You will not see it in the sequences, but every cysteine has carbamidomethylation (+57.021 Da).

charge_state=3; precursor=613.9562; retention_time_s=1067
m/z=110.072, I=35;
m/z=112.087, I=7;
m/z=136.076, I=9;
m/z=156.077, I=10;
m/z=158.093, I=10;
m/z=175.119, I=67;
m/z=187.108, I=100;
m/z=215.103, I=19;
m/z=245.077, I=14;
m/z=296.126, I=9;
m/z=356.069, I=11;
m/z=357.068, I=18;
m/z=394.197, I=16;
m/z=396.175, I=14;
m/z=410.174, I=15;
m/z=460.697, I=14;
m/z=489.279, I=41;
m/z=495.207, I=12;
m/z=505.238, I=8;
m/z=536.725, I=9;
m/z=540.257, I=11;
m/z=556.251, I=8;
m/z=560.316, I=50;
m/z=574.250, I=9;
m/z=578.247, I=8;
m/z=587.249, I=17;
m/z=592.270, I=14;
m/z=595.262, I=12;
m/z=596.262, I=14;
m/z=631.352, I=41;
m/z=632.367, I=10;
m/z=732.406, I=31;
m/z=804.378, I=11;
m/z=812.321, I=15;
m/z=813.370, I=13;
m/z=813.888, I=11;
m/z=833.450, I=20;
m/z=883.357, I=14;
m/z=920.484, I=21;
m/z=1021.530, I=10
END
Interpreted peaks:
mz,ion
175.119,y1+ +R
489.279,y5+
560.316,y6+ +A
631.352,y7+ +A
732.406,y8+ +T
833.450,y9+ +T
920.484,y10+ +S
1021.530,y11+ +T
215.103,b2+ +DV
410.174,b8++
460.697,b9++ +T
158.093,y1-NH3+
804.378,y17-H2O++
495.207,b10-H2O++
596.262,b12-H2O++
187.108,a2+
110.072,imm(H)
112.087,imm(R-NH3)
First choice: DVDGHGTHTSTTAAGSAVR
Chance of being right: 99%
Modifications: none | Formula: C73H118N26O30 | Backbone bonds with an ion: 9 of 18 | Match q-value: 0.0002

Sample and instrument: Derived from Arabidopsis thaliana. Protease used: trypsin. The measurements used Q Exactive HF-X as the mass spectrometer and HCD for fragmentation.